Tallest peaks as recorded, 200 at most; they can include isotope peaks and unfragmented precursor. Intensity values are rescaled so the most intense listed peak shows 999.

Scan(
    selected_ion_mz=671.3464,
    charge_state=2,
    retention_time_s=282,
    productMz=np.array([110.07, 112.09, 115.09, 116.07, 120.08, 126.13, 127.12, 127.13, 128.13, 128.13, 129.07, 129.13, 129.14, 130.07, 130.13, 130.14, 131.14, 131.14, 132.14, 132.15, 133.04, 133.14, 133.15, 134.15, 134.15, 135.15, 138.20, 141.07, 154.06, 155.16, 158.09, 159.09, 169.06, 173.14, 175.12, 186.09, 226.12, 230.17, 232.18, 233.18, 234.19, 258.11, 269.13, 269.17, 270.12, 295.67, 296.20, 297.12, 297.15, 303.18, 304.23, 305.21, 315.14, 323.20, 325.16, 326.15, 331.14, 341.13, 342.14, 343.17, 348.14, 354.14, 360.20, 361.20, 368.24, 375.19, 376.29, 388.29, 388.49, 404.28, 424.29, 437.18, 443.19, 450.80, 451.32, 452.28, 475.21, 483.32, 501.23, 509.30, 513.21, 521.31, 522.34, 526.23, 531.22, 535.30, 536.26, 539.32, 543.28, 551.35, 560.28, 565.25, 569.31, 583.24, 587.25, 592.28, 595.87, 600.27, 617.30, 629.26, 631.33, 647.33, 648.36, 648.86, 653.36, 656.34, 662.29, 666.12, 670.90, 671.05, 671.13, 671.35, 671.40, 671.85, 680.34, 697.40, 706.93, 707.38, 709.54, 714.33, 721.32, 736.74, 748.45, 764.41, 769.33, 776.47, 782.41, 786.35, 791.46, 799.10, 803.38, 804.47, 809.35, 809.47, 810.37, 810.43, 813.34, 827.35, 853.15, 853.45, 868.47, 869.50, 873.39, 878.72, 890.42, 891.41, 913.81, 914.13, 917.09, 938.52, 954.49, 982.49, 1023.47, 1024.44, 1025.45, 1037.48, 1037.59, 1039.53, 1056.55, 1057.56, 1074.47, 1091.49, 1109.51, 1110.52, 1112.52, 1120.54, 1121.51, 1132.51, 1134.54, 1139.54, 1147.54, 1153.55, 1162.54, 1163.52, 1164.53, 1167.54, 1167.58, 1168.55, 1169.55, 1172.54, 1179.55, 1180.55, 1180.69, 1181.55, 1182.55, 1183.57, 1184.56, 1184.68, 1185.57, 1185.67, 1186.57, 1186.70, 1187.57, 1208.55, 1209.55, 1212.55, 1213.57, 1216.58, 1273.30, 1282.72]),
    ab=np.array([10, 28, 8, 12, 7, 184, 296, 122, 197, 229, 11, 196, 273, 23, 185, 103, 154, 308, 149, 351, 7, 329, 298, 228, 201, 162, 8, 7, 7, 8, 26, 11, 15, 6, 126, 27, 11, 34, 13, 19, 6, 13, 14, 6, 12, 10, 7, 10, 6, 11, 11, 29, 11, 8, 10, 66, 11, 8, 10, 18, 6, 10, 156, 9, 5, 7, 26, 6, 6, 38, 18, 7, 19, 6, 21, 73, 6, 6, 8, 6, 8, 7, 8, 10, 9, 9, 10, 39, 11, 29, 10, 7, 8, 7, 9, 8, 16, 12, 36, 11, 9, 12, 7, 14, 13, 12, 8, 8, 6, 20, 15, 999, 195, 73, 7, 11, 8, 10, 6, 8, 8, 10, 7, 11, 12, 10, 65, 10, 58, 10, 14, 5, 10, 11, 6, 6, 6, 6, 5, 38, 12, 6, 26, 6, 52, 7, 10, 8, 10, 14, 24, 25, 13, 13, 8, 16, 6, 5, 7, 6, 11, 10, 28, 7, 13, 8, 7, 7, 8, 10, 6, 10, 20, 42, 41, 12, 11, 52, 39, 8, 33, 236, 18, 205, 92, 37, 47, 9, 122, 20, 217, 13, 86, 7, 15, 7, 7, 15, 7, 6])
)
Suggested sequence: [TMTpro]-FSWGAEGQR
P(correct): 0.99
PTMs: a TMTpro tag on the N-terminus; Chemical formula: C54[13C]7H89N15[15N]2O17; Monoisotopic mass: 1340.6798 Da; Bonds covered: 8 of 8; Protein: Myelin basic protein (MBP, P02686); Species: Homo sapiens; Observed mass: 1340.678 Da
Annotated peaks:
- 671.35: p 2+
- 132.15: reporter ion
- 133.14: reporter ion
- 131.14: reporter ion
- 133.15: reporter ion
- 127.12: reporter ion
- 129.14: reporter ion
- 128.13: reporter ion
- 134.15: reporter ion
- 134.15: reporter ion
- 128.13: reporter ion
- 129.13: reporter ion
- 130.13: reporter ion
- 126.13: reporter ion
- 135.15: reporter ion
- 360.20: y3
- 131.14: reporter ion
- 132.14: reporter ion
- 175.12: y1
- 127.13: reporter ion
- 130.14: reporter ion
- 452.28: b1
- 671.85: p 2+ iso1
- 782.41: b4
- 890.42: y8
- 539.32: b2
- 853.45: b5
- 617.30: y6
- 305.21: cleaved tag
- 112.09: imm. R-NH3
- 158.09: y1-NH3
- 873.39: y8-NH3
- 982.49: b6
- 954.49: a6
- 343.17: y3-NH3
- 424.29: a1
- 803.38: y7
- 258.11: int GAE
- 600.27: y6-NH3
- 315.14: int WGA
- 303.18: y2
- 1167.58: b8
- 764.41: b4-H2O
- 697.40: a3
- 159.09: imm. W
- 560.28: y5
- 786.35: y7-NH3
- 707.38: b3-H2O
- 521.31: b2-H2O
- 120.08: imm. F
- 1039.53: b7

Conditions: The specimen is from Homo sapiens. Post-mortem spinal cord tissue from C9orf72 ALS patients treated with the antisense oligonucleotide BIIB078, untreated C9orf72 ALS cases and controls was profiled by global proteomics to assess target engagement and proteome changes. Samples were TMT-multiplexed in two batches, each fractionated offline by high-pH reversed-phase chromatography. Urea lysis, LysC/trypsin digestion, HLB desalting, TMT labelling with a pooled internal standard per batch, high-pH reversed-phase offline fractionation, nano C18 180-min gradient, data-dependent HCD MS/MS on Orbitrap Astral. Experimental condition: run type: fraction series; material: spinal cord tissue; extract: high-pH reversed-phase peptide fraction; fraction: 06. Cleavage enzyme: trypsin. Acquisition: HCD on Orbitrap Astral.